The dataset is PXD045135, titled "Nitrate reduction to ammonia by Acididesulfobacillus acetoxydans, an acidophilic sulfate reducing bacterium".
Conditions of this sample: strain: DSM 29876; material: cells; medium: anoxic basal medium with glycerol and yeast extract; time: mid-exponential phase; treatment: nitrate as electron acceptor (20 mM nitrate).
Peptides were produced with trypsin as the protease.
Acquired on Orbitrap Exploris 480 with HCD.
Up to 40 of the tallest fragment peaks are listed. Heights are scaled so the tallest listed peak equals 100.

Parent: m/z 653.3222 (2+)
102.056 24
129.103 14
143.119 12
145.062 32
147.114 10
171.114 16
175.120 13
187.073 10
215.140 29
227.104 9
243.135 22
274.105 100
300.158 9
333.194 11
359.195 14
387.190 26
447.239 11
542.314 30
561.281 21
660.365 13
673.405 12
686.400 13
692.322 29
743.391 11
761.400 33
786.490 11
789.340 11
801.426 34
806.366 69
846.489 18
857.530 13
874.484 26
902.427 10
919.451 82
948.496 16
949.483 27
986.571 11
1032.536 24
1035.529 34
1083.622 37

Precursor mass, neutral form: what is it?
Multiplying (m/z − 1.00728) by 2 gives a neutral mass of 1304.630 Da.

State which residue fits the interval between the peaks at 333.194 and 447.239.
The two peaks differ by 114.045; this matches asparagine (N), residue mass 114.043.

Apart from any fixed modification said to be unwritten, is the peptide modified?
Modifications to report: none.

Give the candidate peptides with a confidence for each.
SGEILNMNNWK
Confidence: 0.99
Next best: -

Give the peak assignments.
102.056 (imm E), 129.103 (y1-H2O), 145.062 (b2), 147.114 (y1), 187.073 (internal-GE), 215.140 (internal-EI-CO), 243.135 (internal-EI), 274.105 (b3), 300.158 (internal-GEI), 333.194 (y2), 359.195 (a4), 387.190 (b4), 447.239 (y3), 561.281 (y4), 692.322 (y5), 789.340 (y6-NH3), 806.366 (y6), 902.427 (y7-NH3), 919.451 (y7), 1032.536 (y8)
Probably co-isolated: RFVAGETLPEALEQIKR (3+), giving 175.120 (y1), 673.405 (y5), 761.400 (b7), 786.490 (y6), 857.530 (y7), 874.484 (b8), 986.571 (y8), 1083.622 (y9)